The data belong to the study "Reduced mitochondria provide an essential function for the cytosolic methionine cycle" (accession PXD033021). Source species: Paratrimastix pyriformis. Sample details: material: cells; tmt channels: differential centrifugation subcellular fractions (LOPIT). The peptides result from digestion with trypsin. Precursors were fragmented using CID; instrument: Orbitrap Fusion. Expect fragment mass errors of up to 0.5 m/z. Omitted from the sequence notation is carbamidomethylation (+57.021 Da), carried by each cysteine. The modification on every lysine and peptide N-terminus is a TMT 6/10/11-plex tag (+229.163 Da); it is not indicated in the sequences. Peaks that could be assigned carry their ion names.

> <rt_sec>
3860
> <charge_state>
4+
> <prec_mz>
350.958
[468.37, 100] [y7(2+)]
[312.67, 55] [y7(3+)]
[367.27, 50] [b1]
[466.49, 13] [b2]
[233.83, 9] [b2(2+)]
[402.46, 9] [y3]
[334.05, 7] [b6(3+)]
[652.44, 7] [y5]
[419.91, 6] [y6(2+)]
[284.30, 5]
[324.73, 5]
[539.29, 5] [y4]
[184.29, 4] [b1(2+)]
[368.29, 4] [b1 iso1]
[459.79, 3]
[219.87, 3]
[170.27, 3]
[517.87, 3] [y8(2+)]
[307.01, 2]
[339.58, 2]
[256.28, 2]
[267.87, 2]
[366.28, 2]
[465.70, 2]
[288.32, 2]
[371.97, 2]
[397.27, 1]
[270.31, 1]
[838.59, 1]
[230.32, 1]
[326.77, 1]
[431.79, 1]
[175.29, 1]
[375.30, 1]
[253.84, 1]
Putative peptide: HVPWIHNLR 0.99
Modifications: only the fixed ones | Calculated monoisotopic mass: 1399.8040 Da | Matched intensity: 86% | Backbone bonds with an ion: 6 of 8 | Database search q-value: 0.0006 | Organism: Paratrimastix pyriformis | Measured neutral mass: 1399.803 Da